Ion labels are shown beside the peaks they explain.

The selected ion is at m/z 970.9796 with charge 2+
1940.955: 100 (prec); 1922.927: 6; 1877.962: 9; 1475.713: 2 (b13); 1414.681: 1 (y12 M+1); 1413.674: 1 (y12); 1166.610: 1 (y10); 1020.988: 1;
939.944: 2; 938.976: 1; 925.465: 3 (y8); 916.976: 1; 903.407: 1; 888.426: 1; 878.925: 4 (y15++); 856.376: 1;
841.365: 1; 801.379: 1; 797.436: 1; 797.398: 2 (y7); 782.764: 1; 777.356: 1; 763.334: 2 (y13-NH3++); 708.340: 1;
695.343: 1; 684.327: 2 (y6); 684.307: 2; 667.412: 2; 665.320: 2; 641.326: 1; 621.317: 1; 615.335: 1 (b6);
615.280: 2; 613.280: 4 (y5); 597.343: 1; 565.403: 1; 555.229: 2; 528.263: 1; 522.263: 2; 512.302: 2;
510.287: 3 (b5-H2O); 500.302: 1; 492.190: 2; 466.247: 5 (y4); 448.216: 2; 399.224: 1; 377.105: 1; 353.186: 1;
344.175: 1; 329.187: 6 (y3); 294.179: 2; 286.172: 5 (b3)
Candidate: ALTLESC[+57.0215]LQQLAM[+15.9949]HPGR
Conf.: confident, 99%
Alternative assignments: none
Calculated monoisotopic mass: 1939.9608 Da
Matched intensity: 69%
Backbone bonds with an ion: 11 of 16
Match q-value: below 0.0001
Source protein: Protein FAM151A (FAM151A, F1N3E9)
Residues: 393-409
Protein's organism: Bos taurus
Neutral mass: 1939.945 Da
Residues whose order the peaks leave open: A1-L2, L4-E5, L8-Q9, P15-R17

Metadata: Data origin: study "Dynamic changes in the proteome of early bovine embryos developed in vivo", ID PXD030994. Sample source (organism): Bos taurus. Sample details: strain: Holstein (donor dams); material: pooled embryos; setting: developed in vivo; time: blastocyst. Proteolysis was carried out with trypsin. For these measurements the instrument was timsTOF Pro.